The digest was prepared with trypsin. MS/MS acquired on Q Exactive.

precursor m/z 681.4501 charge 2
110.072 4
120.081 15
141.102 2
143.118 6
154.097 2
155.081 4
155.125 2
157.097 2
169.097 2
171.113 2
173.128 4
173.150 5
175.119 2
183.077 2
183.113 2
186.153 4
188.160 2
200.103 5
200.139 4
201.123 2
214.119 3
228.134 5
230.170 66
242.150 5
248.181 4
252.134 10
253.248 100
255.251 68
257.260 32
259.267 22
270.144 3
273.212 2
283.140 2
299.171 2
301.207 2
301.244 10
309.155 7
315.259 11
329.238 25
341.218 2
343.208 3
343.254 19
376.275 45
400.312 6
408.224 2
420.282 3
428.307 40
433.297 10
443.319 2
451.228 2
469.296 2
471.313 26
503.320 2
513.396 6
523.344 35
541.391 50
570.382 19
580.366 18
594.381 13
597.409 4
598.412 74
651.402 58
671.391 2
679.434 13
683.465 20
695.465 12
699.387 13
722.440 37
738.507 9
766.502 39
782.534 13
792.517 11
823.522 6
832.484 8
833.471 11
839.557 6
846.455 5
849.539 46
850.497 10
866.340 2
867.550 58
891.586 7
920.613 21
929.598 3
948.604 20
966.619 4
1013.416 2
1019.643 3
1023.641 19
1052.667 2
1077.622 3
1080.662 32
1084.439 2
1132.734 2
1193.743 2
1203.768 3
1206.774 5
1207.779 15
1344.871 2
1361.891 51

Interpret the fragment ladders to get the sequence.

For the precursor at m/z 681.4501 in charge state 2+, the neutral mass is 1360.886 Da.

With water plus a proton (19.018) as the starting point, the y ladder from the C-terminus reads:
y1 376.275: +357.257 = K(+229.16)
y2 433.297: +57.022 = G
y3 580.366: +147.069 = F
y4 679.434: +99.068 = V
y5 792.517: +113.083 = L/I
y6 891.586: +99.069 = V
y7 1019.643: +128.057 = Q
Interval from the last y ion to the full peptide (MH+): 342.25 = L/I with the terminal +229.16

b fragments, read from the N-terminus, starting with one proton (1.007):
b1 343.254: +342.247 = L/I with the terminal +229.16
b2 471.313: +128.059 = Q
b3 570.382: +99.069 = V
b4 683.465: +113.083 = L/I
b5 782.534: +99.069 = V
b6 929.598: +147.064 = F
Last b ion to whole peptide (MH+, less water): 414.28 = a mass that would fit G + K(+229.16)

The matching sequence is [+229.1629]-LQVLVFGK[+229.1629], which has a calculated mass of 1360.885 Da. Telling L from I takes more than these masses.

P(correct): 99%
Fragment annotation:
120.081 imm. F
230.170 whole tag
315.259 a1
343.254 b1
376.275 y1
433.297 y2
443.319 a2
471.313 b2
570.382 b3
580.366 y3
679.434 y4
683.465 b4
782.534 b5
792.517 y5
891.586 y6
929.598 b6
1019.643 y7
1361.891 p